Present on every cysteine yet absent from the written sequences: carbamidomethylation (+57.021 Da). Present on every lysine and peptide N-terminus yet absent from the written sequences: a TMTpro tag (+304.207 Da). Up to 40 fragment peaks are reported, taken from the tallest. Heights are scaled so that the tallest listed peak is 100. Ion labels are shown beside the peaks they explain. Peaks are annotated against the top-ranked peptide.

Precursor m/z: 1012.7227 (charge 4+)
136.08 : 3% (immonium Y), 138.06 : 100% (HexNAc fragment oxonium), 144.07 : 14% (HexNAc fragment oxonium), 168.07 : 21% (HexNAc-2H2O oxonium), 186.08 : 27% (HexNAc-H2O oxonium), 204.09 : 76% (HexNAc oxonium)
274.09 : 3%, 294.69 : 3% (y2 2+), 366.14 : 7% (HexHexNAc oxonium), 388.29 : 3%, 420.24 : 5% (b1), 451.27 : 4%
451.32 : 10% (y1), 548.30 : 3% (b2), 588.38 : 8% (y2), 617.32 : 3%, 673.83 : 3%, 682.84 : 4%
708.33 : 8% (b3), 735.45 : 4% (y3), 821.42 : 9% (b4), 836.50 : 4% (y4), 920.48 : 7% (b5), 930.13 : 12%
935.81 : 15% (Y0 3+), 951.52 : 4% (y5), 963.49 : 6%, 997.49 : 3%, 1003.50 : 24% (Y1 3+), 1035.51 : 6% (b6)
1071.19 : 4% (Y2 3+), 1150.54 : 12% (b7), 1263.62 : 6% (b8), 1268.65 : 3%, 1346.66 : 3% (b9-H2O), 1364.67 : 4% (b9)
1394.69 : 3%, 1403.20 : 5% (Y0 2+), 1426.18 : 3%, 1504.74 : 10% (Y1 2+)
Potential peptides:
  DQCIVDDITYNVNDTFHK with an N-glycan of about 1241 Da, composition not settled, taking the precursor as the M+1 isotope peak (90%)

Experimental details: The sample material stems from Homo sapiens. Conditions of this sample: material: aortic valve leaflet; extract: guanidine HCl extract, glycopeptide enriched (HILIC-Z); multiplexed groups: control valve, noncalcified and calcified regions of diseased valve, pooled reference. Protease used: trypsin. Setup: Orbitrap Ascend, HCD.